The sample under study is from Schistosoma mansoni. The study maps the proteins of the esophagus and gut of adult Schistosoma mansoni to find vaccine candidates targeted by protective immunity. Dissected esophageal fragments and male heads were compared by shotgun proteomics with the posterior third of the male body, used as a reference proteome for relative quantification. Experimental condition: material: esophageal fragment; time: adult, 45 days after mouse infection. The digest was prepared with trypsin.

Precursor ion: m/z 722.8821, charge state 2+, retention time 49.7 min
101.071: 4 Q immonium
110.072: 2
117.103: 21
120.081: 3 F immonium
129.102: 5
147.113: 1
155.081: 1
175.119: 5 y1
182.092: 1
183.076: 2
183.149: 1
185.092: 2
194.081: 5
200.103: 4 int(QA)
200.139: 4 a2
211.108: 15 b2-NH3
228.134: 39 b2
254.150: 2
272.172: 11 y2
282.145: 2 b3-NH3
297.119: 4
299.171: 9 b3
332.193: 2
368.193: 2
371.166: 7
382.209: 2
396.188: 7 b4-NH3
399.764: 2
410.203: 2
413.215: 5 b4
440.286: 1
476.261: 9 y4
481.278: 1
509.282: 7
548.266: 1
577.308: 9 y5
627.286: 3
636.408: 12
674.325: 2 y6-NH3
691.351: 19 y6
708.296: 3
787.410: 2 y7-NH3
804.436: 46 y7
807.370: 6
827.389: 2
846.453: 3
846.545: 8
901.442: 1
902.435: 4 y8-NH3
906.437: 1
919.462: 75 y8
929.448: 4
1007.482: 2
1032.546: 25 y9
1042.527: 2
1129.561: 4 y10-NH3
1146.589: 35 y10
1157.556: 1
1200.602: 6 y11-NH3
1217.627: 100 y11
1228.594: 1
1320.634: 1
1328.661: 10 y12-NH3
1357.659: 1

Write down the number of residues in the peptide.
Peptide length = 13 residues.

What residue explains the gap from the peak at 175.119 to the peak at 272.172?
It works out to 97.053, which fits proline (P) (residue mass 97.053).

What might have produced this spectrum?
VQANIDLNTGFPR (0.99)
Looks chimeric with: KPTLPVPIPSQTVVC[Carbamidomethyl]TDANK (3+), giving 147.113: y1 | 332.193: y3 | 440.286: b4 | 548.266: y5 | 636.408: b6 | 708.296: y6 | 807.370: y7 | 846.545: b8 | 906.437: y8 | 1007.482: y9